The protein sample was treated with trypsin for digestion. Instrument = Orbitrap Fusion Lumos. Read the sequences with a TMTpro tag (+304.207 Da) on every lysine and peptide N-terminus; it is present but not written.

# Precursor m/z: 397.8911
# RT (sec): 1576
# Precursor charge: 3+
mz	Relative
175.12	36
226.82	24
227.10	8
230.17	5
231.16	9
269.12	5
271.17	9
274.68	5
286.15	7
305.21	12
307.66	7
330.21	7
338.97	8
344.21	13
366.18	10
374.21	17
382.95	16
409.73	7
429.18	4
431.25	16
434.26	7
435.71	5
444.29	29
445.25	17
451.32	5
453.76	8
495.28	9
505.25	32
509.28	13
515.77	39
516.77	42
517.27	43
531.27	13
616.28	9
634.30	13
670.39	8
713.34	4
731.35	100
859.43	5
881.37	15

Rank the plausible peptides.
RPEMAQR
Probability: 0.99
Runners-up: n/a

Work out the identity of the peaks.
y1 = 175.12, PE internal = 227.10, b1++ = 231.16, b2-NH3++ = 271.17, y2-NH3 = 286.15, intact tag = 305.21, b3++ = 344.21, y6++ = 366.18, y3 = 374.21, b4++ = 409.73, PEMA internal = 429.18, b5++ = 445.25, y4 = 505.25, b6++ = 509.28, y5-H2O = 616.28, y5 = 634.30, b3-NH3 = 670.39, y6-H2O = 713.34, y6 = 731.35

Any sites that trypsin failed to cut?
Count: 0.

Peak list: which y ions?
y1, y3, y4, y5 and y6.

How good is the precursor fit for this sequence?
A theoretical m/z of 397.8911 puts the error at 0.0 ppm.

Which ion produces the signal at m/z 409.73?
What appears at m/z 409.73 is b4++, namely the first 4 residues (RPEM), charge 2+.